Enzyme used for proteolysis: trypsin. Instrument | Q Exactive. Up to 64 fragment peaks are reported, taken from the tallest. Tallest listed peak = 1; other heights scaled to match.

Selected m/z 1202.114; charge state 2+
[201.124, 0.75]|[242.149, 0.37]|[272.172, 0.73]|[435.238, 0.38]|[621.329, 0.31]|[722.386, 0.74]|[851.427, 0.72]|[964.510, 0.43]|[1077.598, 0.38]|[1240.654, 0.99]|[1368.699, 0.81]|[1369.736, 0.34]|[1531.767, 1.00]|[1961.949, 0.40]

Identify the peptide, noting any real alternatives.
SLLQSDDLYQYILETSVYPR
Probability: 99%

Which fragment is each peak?
201.124 [b2] | 242.149 [internal LQ] | 272.172 [y2] | 435.238 [y3] | 621.329 [y5] | 722.386 [y6] | 851.427 [y7] | 964.510 [y8] | 1077.598 [y9] | 1240.654 [y10] | 1368.699 [y11] | 1531.767 [y12] | 1961.949 [y16]

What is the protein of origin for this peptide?
Caffeoyl-CoA O-methyltransferase 1 (CCOAOMT1, O49499), residues 34 to 53.

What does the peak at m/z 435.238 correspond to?
The signal at m/z 435.238 is annotated y3: the last 3 residues (YPR), charge 1+.

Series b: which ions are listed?
b2.

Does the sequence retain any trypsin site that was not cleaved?
None present.